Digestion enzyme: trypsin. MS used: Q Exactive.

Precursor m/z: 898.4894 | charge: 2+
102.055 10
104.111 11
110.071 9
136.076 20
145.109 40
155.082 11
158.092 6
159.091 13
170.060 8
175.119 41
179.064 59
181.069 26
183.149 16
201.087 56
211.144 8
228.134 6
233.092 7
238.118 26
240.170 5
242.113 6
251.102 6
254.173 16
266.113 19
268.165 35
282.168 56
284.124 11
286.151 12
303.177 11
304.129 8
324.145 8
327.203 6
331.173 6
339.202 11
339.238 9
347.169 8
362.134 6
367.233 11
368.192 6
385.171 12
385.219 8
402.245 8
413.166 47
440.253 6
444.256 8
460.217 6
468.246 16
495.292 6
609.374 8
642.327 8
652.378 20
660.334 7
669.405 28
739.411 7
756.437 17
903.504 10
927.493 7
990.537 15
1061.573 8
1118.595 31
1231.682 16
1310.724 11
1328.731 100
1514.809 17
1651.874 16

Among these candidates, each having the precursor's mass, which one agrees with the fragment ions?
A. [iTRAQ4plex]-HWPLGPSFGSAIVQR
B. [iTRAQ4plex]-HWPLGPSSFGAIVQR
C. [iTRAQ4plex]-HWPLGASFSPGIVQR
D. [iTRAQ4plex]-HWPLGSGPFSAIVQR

Choose C, [iTRAQ4plex]-HWPLGASFSPGIVQR. b and y ions with a match: 10 for A, 10 for B, 14 for C and 10 for D.

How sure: very high, 99%
Fragment matches: H immonium 110.071, whole tag 145.109, int PG 155.082, y1-NH3 158.092, W immonium 159.091, y1 175.119, int PL-CO 183.149, int PL 211.144, int VQ 228.134, int SPG 242.113, a1 254.173, int PLG 268.165, b1 282.168, y2-NH3 286.151, y2 303.177, int PLGA 339.202, int PGIV 367.233, y3-NH3 385.219, y3 402.245, a2 440.253, b2 468.246, int PGIVQ 495.292, y6-NH3 652.378, y6 669.405, y7-NH3 739.411, y7 756.437, y8 903.504, y9 990.537, y10 1061.573, y11 1118.595, y12 1231.682, y13-H2O 1310.724, y13 1328.731, y14 1514.809